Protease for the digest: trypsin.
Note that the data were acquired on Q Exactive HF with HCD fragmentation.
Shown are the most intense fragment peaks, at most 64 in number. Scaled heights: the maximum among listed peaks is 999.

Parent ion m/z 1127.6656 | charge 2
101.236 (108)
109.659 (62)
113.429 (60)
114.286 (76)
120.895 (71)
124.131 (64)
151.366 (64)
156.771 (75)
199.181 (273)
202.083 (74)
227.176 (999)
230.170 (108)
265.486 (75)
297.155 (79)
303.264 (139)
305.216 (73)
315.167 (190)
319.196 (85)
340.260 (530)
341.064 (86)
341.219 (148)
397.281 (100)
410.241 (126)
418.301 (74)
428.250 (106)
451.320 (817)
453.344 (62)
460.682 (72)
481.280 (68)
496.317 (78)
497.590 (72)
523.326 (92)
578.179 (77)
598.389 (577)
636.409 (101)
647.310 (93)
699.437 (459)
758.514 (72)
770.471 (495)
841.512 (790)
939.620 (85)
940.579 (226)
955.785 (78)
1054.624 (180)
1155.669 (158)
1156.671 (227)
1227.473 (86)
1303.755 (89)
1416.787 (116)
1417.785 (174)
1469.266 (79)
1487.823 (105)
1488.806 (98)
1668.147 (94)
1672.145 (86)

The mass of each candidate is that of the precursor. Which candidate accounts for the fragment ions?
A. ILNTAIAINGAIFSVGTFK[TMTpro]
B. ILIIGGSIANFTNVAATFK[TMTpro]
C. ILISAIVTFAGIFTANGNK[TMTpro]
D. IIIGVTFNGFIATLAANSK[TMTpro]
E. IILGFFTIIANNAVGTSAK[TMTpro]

B, that is, ILIIGGSIANFTNVAATFK[TMTpro].

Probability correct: 0.99
Fragment ions: 227.18 -> b2+ | 451.32 -> y1+ | 841.51 -> y5+ | 598.39 -> y2+ | 340.26 -> b3+ | 770.47 -> y4+ | 699.44 -> y3+ | 199.18 -> a2+ | 1156.67 -> y8+ 13C | 940.58 -> y6+ | 315.17 -> internal TNV | 1054.62 -> y7+ | 1417.79 -> y10+ 13C | 1155.67 -> y8+ | 341.22 -> internal IIGG | 1416.79 -> y10+ | 1487.82 -> y11+ | 636.41 -> b7-H2O+ | 397.28 -> internal LIIG | 297.16 -> internal TNV-H2O | 202.08 -> internal GGS | 305.22 -> cleaved tag | 453.34 -> b4+